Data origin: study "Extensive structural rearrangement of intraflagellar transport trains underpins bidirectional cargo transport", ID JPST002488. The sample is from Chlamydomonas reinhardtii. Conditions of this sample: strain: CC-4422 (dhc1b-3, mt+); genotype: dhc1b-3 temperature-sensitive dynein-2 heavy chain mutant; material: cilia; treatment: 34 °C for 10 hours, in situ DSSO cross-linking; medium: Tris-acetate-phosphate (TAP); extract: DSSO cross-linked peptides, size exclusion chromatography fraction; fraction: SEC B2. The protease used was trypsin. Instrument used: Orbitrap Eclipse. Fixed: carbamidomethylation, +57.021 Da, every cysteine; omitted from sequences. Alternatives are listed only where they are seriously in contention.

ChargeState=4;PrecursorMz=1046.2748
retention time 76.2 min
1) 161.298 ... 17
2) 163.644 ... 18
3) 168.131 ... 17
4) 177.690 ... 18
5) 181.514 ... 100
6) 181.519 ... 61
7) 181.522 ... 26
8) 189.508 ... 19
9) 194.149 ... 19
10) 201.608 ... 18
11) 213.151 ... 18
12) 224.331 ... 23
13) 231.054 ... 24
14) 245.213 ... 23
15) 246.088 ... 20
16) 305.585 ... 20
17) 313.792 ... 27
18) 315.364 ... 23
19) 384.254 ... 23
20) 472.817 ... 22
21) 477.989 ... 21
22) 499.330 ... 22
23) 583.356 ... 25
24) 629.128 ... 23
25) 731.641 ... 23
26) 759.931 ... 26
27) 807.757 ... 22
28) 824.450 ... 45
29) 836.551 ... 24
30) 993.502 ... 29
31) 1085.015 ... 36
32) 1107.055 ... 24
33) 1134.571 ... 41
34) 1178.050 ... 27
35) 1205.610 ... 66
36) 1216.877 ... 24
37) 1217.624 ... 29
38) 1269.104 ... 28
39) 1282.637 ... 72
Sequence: VGLKGQPPILEGELSEPVKADDCMWNIADDVMELTLAK, probability 0.60
Neutral mass: 4181.070 Da
Assigned peaks: 1282.637 b24++, 1205.610 y11, 824.450 b16++, 1134.571 y10, 759.931 b15++, 583.356 b6